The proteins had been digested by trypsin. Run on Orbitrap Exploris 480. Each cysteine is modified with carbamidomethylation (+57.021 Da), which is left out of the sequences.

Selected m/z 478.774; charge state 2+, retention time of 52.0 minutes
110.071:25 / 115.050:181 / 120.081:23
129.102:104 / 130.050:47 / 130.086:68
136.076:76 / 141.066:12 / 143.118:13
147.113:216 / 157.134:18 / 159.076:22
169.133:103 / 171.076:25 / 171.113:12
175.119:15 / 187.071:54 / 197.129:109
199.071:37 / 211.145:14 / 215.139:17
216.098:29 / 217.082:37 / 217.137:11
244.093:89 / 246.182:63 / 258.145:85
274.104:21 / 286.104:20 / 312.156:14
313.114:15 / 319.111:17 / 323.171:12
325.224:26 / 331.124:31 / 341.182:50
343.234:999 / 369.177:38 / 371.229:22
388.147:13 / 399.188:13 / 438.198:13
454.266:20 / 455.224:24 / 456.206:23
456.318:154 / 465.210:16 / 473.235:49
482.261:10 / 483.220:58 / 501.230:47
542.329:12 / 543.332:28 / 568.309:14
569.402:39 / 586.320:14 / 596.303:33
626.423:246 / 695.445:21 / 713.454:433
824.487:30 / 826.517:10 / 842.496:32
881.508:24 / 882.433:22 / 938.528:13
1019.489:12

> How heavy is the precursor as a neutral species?
From (m/z − 1.00728) × 2 we get 955.533 Da.

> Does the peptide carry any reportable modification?
No, none.

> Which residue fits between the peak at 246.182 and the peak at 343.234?
The residue matching the gap of 97.052 is proline (P), residue mass 97.053.

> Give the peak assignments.
  147.113 y1
  246.182 y2
  343.234 y3
  456.318 y4
  569.402 y5
  626.423 y6
  713.454 y7
  842.496 y8
  115.050 b2
  244.093 b3
  331.124 b4
  388.147 b5
  501.230 b6
  129.102 y1-H2O
  130.086 y1-NH3
  325.224 y3-H2O
  695.445 y7-H2O
  824.487 y8-H2O
  881.508 y9-H2O
  313.114 b4-H2O
  483.220 b6-H2O
  596.303 b7-H2O
  216.098 a3
  473.235 a6
  143.118 int GL-CO
  159.076 int GE-CO
  169.133 int PV-CO
  171.113 int GL
  187.071 int GE
  197.129 int PV
  199.071 int ES-H2O
  211.145 int IP
  217.082 int ES
  258.145 int SGL
  274.104 int GES
  371.229 int SGLI

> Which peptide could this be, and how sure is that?
GGESGLIPVK
Estimated confidence: 99%
Other candidates: none

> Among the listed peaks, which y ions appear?
y1, y2, y3, y4, y5, y6, y7 and y8.

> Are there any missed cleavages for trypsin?
Zero missed sites.

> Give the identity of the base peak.
m/z 343.234 = y3; the last 3 residues (PVK), charge 1+.